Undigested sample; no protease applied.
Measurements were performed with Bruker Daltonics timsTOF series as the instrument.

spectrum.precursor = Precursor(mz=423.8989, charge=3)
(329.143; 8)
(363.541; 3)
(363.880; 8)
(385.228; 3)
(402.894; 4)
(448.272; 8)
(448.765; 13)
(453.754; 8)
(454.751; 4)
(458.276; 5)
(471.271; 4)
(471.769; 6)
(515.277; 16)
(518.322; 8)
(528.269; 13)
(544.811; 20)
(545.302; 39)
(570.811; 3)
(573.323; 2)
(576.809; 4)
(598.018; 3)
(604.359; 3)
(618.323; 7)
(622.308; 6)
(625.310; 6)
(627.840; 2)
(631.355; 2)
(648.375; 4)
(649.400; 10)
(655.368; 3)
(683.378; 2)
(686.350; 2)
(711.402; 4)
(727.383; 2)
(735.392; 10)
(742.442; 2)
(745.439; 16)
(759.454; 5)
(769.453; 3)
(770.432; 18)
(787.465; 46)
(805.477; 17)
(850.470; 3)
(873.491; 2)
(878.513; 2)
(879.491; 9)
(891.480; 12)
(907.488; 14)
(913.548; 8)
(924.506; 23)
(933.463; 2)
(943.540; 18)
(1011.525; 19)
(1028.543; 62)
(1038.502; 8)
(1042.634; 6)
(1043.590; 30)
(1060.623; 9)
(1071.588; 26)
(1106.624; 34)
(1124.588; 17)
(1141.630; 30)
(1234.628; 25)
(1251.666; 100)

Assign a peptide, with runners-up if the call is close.
QIHRIRHFY
Match confidence: secure, 99%

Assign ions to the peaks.
ion	m/z
y7	1028.543
b6-NH3	787.465
y8	1141.630
b8-NH3	1071.588
b7-NH3	924.506
b8++	544.811
y7-NH3	1011.525
y8-NH3	1124.588
y6	891.480
y5	735.392
y2	329.143
y4	622.308
b7++	471.271
b5	648.375
b5-NH3	631.355

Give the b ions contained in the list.
b5, b7 and b8.

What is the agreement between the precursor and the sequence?
That is an error of -11.2 ppm, since the calculated m/z is 423.9036.

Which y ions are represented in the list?
y2, y4, y5, y6, y7 and y8.